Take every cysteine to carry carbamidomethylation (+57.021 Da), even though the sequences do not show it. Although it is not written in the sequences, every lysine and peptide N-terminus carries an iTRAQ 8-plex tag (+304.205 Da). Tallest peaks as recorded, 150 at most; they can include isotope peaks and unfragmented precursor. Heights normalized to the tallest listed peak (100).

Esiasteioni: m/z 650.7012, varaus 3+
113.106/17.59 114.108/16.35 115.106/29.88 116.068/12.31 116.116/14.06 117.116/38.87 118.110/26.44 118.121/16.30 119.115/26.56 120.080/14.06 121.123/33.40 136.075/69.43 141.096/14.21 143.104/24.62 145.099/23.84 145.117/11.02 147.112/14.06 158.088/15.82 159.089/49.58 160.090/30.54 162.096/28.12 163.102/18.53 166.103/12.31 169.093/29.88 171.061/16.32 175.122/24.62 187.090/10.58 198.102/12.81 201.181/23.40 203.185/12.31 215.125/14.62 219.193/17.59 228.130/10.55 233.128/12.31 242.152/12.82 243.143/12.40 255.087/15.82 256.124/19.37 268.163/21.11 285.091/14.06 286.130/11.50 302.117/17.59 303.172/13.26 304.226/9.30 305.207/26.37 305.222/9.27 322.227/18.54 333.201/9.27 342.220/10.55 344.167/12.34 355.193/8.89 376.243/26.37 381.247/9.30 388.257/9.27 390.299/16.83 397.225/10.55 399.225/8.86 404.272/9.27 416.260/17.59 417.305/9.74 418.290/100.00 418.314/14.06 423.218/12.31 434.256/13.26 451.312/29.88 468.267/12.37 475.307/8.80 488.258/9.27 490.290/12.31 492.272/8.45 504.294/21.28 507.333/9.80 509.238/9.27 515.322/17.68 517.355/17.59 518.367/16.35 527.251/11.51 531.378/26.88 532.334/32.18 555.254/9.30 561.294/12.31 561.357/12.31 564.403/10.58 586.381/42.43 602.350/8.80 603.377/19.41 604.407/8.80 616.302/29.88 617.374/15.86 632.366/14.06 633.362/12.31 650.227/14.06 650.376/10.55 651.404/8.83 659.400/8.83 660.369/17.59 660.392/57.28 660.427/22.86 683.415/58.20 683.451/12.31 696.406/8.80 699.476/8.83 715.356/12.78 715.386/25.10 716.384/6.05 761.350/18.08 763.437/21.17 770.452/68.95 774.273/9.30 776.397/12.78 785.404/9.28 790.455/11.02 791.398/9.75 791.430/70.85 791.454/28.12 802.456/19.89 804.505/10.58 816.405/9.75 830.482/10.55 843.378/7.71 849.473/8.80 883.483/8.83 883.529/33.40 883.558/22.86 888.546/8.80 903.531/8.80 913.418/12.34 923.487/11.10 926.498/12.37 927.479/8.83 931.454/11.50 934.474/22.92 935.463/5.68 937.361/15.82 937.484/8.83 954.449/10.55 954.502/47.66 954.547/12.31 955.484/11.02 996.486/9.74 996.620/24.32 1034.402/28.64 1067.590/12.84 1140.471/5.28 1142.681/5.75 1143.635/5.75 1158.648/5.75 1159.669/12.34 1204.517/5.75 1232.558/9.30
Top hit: INAGMYILSPAVLQR
Assignment confidence: fairly high
Modified residues: only the fixed ones; Precursor error: -13.2 ppm; Backbone bonds with an ion: 13 of 14; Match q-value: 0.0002; Taxon: Mus musculus; Measured neutral mass: 1949.082 Da; Order taken from the database: P10-A11
Assignments: 418.290 [b1] | 791.430 [b5] | 136.075 [imm. Y] | 770.452 [y7] | 683.415 [y6] | 660.392 [b4] | 954.502 [b6] | 117.116 [tag reporter] | 121.123 [tag reporter] | 883.529 [y8] | 532.334 [b2] | 115.106 [tag reporter] | 119.115 [tag reporter] | 118.110 [tag reporter] | 175.122 [y1] | 996.620 [y9] | 763.437 [a5] | 268.163 [internal PAV] | 603.377 [b3] | 515.322 [y4] | 113.106 [tag reporter] | 416.260 [y3] | 390.299 [a1] | 114.108 [tag reporter] | 118.121 [tag reporter] | 158.088 [y1-NH3] | 116.116 [tag reporter] | 303.172 [y2] | 1067.590 [b7] | 926.498 [a6] | 1159.669 [y10] | 490.290 [y9-NH3++] | 342.220 [y6++] | 381.247 [internal PAVL] | 355.193 [internal SPAV] | 399.225 [y3-NH3] | 937.484 [b6-NH3]

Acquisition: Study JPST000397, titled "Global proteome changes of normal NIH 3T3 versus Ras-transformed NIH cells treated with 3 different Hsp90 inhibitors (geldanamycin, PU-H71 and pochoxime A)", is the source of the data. The sample was sourced from Mus musculus. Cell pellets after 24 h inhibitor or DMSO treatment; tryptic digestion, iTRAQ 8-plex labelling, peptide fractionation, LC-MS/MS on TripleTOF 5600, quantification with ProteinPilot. Protease used: trypsin. Instrument = TripleTOF 5600.